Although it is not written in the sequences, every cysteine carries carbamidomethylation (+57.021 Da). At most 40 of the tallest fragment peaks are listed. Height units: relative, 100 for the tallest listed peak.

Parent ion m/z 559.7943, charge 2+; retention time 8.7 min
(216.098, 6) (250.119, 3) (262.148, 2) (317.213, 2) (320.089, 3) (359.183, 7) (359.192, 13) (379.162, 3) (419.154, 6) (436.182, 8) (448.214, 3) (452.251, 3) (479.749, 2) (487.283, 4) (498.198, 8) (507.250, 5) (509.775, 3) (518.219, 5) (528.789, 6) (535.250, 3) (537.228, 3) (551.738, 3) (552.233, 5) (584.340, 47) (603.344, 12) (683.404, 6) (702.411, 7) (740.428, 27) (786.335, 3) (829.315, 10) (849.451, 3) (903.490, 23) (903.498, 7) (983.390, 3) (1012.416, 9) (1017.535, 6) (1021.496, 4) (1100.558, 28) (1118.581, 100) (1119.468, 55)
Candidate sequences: {"TNYGVPKPDK": "99%"}
PTMs: none | Calculated monoisotopic mass: 1117.5768 Da | Precursor error: -2.4 ppm | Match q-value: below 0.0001 | Taxon: Akkermansia muciniphila | Precursor neutral mass: 1117.574 Da | Stretches of unproven order: P8-K10
Marked peaks:
prec 1118.581
y5 584.340
y7 740.428
y8 903.490
y3 359.192
b4 436.182
y6 683.404
b2 216.098
y9 1017.535
b4-NH3 419.154
b5-NH3 518.219
y4 487.283
y8++ 452.251
b3 379.162
b5 535.250
Likely co-fragmented peptide: VGDM(+15.99)VTGQVAK, 2+, precursor 560.79. Ions: y6 603.344, y7 702.411, y8 849.451, y10 1021.496

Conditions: Sample origin: Akkermansia muciniphila ATCC BAA-835. The peptides come from proteins digested with trypsin. Instrument: timsTOF Pro.